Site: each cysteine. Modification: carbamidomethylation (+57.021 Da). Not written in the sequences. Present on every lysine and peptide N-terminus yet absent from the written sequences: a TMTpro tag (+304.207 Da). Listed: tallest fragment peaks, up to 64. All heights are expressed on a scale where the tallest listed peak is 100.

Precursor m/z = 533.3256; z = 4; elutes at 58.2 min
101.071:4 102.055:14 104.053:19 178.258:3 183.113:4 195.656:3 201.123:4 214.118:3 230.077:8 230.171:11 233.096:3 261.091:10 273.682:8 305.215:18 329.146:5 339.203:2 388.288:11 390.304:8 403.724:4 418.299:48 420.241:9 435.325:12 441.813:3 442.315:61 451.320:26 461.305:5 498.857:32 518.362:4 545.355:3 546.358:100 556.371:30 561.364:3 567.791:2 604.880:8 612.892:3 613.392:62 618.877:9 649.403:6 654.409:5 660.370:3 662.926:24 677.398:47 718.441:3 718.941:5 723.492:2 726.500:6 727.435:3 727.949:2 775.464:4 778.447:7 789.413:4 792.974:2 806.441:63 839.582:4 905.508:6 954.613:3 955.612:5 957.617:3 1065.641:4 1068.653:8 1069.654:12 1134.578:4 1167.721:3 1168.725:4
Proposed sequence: LQMEVNDIKK (0.99)
Modifications: only the fixed ones | Monoisotopic mass: 2129.2700 Da | Bonds covered: 9 of 9 | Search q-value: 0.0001 | Protein's organism: Mus musculus | Measured neutral mass: 2129.273 Da | Order not shown by the fragments: none
Peak labels: b2 (546.358), b4 (806.441), y5^2 (613.392), y2^2 (442.315), b1 (418.299), b3 (677.398), y3^2 (498.857), y4^2 (556.371), y1 (451.320), y6^2 (662.926), imm(M) (104.053), cleaved tag (305.215), imm(E) (102.055), internal-ME (261.091), y5-NH3^2 (604.880), internal-ND (230.077), a1 (390.304), a4 (778.447), a3 (649.403), b5 (905.508), internal-VND (329.146), y7-NH3^2 (718.941), y6-NH3^2 (654.409), b7 (1134.578), imm(Q) (101.071), a2 (518.362), parent^2 (1065.641), b4-NH3 (789.413), internal-NDIK (775.464), y7-H2O^2 (718.441), b3-NH3 (660.370), internal-ME-CO (233.096), internal-VN (214.118), y8^2 (792.974)

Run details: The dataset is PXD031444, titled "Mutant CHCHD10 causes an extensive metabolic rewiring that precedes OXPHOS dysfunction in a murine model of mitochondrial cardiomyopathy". The origin of the sample is Mus musculus. Conditions of this sample: material: heart. Protease: trypsin. Recorded with HCD fragmentation (instrument: Orbitrap Fusion Lumos).